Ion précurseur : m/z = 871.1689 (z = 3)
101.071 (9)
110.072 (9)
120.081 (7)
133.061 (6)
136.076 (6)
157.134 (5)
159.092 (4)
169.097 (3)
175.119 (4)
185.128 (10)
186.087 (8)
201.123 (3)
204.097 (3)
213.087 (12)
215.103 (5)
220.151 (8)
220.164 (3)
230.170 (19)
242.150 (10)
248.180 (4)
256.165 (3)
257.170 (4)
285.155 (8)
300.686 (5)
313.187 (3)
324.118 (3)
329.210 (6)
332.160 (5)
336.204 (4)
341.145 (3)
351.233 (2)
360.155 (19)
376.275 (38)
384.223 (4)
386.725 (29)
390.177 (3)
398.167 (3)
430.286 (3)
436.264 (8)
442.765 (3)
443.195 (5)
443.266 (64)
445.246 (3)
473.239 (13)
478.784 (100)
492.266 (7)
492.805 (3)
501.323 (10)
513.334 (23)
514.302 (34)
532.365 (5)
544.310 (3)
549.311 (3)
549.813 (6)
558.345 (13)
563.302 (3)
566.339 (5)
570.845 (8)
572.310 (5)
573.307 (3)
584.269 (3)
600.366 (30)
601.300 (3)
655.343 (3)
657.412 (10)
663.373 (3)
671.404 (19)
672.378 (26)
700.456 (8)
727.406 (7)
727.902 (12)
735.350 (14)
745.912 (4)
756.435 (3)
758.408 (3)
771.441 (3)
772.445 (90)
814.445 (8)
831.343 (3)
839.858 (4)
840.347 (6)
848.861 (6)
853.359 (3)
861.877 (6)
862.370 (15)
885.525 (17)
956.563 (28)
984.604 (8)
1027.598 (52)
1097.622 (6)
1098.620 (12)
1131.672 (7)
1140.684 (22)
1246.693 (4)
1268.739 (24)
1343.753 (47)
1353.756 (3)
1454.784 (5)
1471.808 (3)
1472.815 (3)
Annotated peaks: y1 376.275; y2 513.334; y2²⁺ 257.170; y3 600.366; y3²⁺ 300.686; y4 671.404; y4²⁺ 336.204; y5²⁺ 386.725; y6²⁺ 436.264; y7 984.604; y7²⁺ 492.805; y8 1131.672; y8²⁺ 566.339; y9 1246.693; y10 1343.753; y10²⁺ 672.378; y11 1471.808; b4 558.345; b5 657.412; b6 772.445; b7 885.525; b8 956.563; b9 1027.598; b10 1140.684; b11 1268.739; y10-H2O²⁺ 663.373; y11-NH3 1454.784; y11-H2O²⁺ 727.406; y11-NH3²⁺ 727.902; int LA-CO 157.134; int LA 185.128; int SI 201.123; int PD 213.087; int VD 215.103; int IQ 242.150; int LAA 256.165; int AIQ 313.187; int QPD 341.145; int PDF 360.155; int AAIQ 384.223; int PDFL 473.239; int PDFLV 572.310; immonium Q 101.071; immonium H 110.072; immonium F 120.081; intact tag 230.170; y11+i 1472.815
Rank 1: [TMT6plex]-GASIVDLAAIQPDFLVTASHK[TMT6plex]
Match confidence: 99%
Precursor mass error: +2.4 ppm
Explained intensity: 60%
Backbone bonds with an ion: 17 of 20
Measured neutral mass: 2610.485 Da
Specificity: one end was not made by the enzyme
Order taken from the database: G1-I4

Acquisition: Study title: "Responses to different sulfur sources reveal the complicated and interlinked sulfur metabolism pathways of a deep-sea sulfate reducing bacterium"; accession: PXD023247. The sample under study is from Oceanidesulfovibrio marinus. Recorded for this sample: run type: fraction series; strain: CS1; material: cells. Digestion enzyme: trypsin. Fragmentation by HCD; spectra measured on Q Exactive Plus.